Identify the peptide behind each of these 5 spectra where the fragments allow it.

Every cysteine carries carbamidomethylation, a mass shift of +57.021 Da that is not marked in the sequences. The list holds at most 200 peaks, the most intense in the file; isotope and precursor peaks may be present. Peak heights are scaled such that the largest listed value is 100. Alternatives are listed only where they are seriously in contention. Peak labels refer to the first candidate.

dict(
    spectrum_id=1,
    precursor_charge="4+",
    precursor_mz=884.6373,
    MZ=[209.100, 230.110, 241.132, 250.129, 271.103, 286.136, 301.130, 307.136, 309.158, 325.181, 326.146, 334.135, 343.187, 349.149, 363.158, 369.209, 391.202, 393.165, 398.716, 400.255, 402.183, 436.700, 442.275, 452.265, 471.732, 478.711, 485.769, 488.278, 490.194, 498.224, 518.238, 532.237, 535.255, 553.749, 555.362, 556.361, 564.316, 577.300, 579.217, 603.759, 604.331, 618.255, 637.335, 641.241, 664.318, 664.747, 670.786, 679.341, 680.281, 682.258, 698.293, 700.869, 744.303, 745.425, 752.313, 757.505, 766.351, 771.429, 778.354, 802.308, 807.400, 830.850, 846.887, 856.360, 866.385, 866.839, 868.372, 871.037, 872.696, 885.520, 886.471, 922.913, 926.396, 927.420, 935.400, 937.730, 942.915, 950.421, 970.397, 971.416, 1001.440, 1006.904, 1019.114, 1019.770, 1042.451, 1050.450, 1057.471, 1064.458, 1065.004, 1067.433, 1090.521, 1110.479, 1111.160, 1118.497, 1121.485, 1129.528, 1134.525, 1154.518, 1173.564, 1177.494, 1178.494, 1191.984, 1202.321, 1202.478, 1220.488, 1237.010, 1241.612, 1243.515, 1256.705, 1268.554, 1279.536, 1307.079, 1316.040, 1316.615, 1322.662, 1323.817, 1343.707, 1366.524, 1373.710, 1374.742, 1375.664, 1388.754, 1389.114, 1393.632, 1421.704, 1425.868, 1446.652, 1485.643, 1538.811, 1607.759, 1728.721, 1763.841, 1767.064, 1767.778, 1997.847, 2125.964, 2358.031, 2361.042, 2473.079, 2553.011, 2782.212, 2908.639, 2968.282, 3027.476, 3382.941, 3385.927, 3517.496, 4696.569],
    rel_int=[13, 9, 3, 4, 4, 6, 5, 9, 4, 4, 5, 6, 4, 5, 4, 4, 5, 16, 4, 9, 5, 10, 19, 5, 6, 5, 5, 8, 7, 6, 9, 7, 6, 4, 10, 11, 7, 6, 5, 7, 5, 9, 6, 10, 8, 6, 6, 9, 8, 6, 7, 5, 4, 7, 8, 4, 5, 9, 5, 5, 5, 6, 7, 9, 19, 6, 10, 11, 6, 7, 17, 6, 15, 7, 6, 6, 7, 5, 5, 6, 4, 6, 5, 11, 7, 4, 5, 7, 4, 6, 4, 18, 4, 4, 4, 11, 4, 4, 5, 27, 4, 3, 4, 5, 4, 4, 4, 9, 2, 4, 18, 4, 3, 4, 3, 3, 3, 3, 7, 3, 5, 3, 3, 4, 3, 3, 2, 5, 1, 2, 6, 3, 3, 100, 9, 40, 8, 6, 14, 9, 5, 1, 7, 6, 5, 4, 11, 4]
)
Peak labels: {"535.255": "y4", "778.354": "y6", "1268.554": "y10", "2125.964": "y19", "2358.031": "y21", "2473.079": "y22", "1237.010": "y22(2+)", "209.100": "b2", "698.293": "b6", "926.396": "b8", "532.237": "b9(2+)", "1279.536": "b11", "1006.904": "b18(2+)", "1191.984": "b22(2+)", "518.238": "y4-NH3", "680.281": "b6-H2O"}
Putative peptide: AHCLSEVEHDTMPADLPAIAADFVEDQEVCK plus a calcium ion in place of two protons (+37.947 Da), site not determined
Confidence: 40%
Other candidates: anything else 60%

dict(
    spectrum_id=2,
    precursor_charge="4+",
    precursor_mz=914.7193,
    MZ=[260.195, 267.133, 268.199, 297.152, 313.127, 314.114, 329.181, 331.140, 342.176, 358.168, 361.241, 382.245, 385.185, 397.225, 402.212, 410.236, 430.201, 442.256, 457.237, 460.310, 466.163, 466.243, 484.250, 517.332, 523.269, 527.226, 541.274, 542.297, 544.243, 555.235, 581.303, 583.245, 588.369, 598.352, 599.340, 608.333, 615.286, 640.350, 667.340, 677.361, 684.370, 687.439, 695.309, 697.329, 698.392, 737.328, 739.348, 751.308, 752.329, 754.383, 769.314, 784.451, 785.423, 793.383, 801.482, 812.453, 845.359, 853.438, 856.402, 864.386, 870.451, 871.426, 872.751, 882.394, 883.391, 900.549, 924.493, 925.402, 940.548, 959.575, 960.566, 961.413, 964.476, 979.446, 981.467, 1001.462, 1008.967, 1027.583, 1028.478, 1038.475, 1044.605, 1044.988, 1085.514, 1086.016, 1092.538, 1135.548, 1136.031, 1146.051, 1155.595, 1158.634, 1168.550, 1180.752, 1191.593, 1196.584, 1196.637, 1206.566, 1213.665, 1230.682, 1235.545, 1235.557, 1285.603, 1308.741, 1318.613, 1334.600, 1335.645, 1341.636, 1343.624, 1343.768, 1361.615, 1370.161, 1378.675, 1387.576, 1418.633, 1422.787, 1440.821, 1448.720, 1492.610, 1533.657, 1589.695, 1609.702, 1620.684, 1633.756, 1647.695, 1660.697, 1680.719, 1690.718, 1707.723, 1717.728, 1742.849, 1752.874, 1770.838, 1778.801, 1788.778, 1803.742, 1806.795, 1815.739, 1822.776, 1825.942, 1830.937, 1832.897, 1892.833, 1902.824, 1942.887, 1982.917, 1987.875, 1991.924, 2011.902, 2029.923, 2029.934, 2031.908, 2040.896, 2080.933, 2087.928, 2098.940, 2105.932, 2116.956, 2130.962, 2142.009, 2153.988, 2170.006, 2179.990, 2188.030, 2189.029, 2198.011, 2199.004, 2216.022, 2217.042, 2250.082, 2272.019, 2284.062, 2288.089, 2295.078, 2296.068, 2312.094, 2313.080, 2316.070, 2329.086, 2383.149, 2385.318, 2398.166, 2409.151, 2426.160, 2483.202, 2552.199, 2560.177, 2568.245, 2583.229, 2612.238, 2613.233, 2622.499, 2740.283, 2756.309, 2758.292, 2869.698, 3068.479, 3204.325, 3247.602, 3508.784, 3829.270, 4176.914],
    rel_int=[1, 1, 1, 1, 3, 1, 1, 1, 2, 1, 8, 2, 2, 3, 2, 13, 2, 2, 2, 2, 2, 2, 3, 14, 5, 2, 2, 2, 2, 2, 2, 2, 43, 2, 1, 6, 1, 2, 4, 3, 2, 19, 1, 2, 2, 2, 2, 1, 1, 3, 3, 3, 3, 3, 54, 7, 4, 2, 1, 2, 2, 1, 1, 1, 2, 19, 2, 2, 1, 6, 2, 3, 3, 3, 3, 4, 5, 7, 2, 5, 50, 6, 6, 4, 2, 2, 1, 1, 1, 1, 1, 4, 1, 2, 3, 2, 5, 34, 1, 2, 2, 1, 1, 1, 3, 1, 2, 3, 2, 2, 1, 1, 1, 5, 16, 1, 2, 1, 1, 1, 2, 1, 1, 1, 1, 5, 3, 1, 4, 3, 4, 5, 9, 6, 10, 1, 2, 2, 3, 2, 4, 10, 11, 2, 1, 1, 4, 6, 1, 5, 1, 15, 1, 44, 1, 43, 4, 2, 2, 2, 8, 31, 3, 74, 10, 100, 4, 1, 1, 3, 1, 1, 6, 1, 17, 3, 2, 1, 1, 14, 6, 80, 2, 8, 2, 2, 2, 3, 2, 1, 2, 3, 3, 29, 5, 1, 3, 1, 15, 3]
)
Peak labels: {"260.195": "y2", "361.241": "y3", "460.310": "y4", "517.332": "y5", "588.369": "y6", "687.439": "y7", "801.482": "y8", "900.549": "y9", "1044.605": "y11", "1230.682": "y12", "1343.768": "y13", "1440.821": "y14", "410.236": "b4", "608.333": "b6", "1235.557": "b11", "1770.838": "b16", "1942.887": "b18", "2029.923": "b19", "2116.956": "b20", "2216.022": "b21", "739.348": "b21(3+)", "2313.080": "b22", "2426.160": "b23", "2612.238": "b24", "871.426": "b24(3+)", "2756.309": "b26", "3068.479": "b29", "784.451": "y8-NH3", "940.548": "y10-NH3", "1027.583": "y11-NH3", "1213.665": "y12-NH3", "677.361": "b7-H2O", "2011.902": "b19-H2O", "2098.940": "b20-H2O", "2198.011": "b21-H2O", "2295.078": "b22-H2O", "2296.068": "b22-NH3", "2409.151": "b23-NH3", "1341.636": "b25-NH3(2+)", "268.199": "a3", "382.245": "a4", "1742.849": "a16", "2188.030": "a21", "2398.166": "a23", "313.127": "internal WSG-H2O", "329.181": "internal AGVT", "331.140": "internal WSG", "342.176": "internal NVAG", "397.225": "internal PIW", "541.274": "internal PIWSG", "640.350": "internal PIWSGV", "2189.029": "a21 isotope", "2199.004": "b21-H2O isotope", "2217.042": "b21 isotope", "2613.233": "b24 isotope"}
Putative peptide: (+26.02)-LGVNPTSCHGWVLGEHGDSSVPIWSGVNVAGVTLK
Confidence: 90%
Other candidates: none
Order not shown by the fragments: L1-N4, P5-T6, S7-W11, V12-H16, G17-D18, S25-G26, L34-K35

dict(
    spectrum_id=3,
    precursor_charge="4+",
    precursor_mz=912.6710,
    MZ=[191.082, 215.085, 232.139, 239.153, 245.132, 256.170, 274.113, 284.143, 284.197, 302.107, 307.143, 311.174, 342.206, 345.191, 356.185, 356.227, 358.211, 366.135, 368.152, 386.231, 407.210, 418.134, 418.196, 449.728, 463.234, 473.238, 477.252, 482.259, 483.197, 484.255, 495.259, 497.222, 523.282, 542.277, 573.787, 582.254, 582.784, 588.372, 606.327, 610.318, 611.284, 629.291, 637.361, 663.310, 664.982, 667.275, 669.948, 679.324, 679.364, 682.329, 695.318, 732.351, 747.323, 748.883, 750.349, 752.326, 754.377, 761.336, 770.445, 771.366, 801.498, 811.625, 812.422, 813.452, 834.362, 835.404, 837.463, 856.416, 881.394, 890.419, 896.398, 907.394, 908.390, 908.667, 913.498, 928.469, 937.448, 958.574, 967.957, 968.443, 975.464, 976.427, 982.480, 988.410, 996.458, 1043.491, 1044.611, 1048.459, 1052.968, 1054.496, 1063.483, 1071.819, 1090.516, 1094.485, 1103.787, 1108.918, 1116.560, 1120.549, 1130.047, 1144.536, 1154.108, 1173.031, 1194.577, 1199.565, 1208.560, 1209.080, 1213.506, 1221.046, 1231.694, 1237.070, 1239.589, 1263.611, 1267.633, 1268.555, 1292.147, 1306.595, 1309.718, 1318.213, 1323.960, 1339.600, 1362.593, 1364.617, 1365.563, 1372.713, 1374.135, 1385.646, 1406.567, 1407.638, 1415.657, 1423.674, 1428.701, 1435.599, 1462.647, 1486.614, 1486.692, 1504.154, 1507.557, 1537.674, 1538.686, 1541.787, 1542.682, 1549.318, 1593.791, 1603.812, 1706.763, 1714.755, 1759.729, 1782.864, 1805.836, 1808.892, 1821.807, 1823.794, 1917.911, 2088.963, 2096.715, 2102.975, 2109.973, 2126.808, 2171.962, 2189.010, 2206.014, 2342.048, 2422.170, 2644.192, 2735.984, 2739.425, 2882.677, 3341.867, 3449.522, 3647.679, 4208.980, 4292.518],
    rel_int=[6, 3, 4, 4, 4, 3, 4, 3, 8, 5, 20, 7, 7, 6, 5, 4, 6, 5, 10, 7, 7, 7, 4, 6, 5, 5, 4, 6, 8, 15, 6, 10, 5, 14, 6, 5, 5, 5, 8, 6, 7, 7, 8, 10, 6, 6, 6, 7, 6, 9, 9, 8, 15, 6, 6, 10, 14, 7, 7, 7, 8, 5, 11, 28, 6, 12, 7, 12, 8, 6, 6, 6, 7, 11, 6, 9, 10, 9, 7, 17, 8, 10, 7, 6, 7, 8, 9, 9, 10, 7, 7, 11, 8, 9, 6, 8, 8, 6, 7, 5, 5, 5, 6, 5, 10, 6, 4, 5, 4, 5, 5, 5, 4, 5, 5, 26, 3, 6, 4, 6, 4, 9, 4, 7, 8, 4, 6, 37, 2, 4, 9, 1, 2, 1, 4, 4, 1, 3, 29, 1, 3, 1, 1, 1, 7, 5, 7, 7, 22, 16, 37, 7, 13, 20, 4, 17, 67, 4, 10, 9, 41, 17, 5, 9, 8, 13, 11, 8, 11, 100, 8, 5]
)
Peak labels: nothing assigned
Putative peptide: no reliable match

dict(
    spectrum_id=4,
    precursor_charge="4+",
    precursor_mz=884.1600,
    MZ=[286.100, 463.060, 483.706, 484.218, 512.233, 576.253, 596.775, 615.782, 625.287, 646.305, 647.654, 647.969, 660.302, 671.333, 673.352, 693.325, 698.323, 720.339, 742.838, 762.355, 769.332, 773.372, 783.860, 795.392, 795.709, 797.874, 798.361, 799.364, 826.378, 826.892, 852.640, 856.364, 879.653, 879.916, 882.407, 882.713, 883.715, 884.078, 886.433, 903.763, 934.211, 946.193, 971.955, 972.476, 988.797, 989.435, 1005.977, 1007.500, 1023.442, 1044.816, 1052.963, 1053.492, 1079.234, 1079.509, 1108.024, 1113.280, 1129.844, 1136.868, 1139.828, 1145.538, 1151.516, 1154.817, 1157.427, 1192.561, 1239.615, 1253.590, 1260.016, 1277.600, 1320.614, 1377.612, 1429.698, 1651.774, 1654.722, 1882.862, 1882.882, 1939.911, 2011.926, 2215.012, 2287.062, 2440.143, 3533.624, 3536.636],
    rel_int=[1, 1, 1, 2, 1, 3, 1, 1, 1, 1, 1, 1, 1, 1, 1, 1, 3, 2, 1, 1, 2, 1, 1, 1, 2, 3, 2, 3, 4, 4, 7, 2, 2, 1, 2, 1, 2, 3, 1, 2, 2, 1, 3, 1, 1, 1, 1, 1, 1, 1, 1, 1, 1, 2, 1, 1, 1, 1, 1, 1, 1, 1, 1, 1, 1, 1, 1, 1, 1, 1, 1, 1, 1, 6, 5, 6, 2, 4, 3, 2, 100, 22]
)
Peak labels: {"1429.698": "y15", "1882.882": "y20", "1939.911": "y21", "1005.977": "y22(2+)", "1079.509": "y23(2+)", "2215.012": "y24", "1108.024": "y24(2+)", "2440.143": "y27", "988.797": "y33(3+)", "1151.516": "b13", "576.253": "b13(2+)", "660.302": "b15(2+)", "762.355": "b17(2+)", "797.874": "b18(2+)", "1651.774": "b19", "826.378": "b19(2+)", "1052.963": "b24(2+)", "1129.844": "b38(3+)", "671.333": "y7-H2O", "799.364": "y17-H2O(2+)", "615.782": "b14-H2O(2+)", "879.653": "p-H2O(4+)", "879.916": "p-NH3(4+)", "3533.624": "p"}
Putative peptide: GAP(+15.99)GDRGEAGPP(+15.99)GPAGFAGPP(+15.99)GADGQP(+15.99)GAKGEP(+15.99)GDTGVK
Confidence: 30%
Other candidates: anything else 70%

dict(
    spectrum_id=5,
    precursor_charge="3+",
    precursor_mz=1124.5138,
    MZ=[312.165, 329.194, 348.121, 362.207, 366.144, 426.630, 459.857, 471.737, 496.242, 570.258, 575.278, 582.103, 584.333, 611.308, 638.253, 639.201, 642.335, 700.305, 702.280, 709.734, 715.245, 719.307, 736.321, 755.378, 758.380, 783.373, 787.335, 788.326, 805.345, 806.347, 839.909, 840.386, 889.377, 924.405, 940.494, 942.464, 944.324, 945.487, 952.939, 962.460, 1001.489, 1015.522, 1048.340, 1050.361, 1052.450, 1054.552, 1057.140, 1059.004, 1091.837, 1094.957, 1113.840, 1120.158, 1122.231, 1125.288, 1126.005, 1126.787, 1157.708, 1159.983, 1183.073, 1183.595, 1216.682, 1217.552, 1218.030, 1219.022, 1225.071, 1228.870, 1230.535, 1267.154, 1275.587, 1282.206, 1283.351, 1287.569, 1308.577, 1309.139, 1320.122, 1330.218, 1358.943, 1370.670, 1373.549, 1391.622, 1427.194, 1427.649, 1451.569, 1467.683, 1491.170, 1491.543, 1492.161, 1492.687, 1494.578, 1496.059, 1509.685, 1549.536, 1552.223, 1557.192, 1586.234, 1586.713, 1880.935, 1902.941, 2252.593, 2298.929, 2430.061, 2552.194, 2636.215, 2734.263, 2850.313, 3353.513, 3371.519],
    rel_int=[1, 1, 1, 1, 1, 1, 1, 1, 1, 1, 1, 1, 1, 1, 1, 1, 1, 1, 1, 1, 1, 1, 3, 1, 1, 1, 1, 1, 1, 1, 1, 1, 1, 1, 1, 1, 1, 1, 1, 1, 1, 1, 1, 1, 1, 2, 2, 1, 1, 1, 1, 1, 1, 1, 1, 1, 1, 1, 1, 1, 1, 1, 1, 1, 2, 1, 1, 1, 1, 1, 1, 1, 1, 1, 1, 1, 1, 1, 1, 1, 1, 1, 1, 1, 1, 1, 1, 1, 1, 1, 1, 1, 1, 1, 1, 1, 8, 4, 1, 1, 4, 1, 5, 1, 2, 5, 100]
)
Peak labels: {"329.194": "y3", "1054.552": "y10", "1183.595": "y11", "1880.935": "y18", "1059.004": "y20(2+)", "2636.215": "y25", "2850.313": "y27", "1491.170": "y28(2+)", "1057.140": "y30(3+)", "736.321": "b7", "924.405": "b9", "312.165": "y3-NH3", "2430.061": "y23-H2O", "805.345": "b8-H2O", "3371.519": "p"}
Putative peptide: TTSTMDVSTDSEDVPQLSGQSEIPSAEDLPGR, carrying a sodium ion in place of a proton (+21.982 Da) at an undetermined site
Confidence: 40%
Other candidates: anything else 60%

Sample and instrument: Source organism: Mus musculus. Proteolysis: trypsin. Note that the instrument was timsTOF Pro. The software merged each recognised isotope cluster into one peak at charge 1.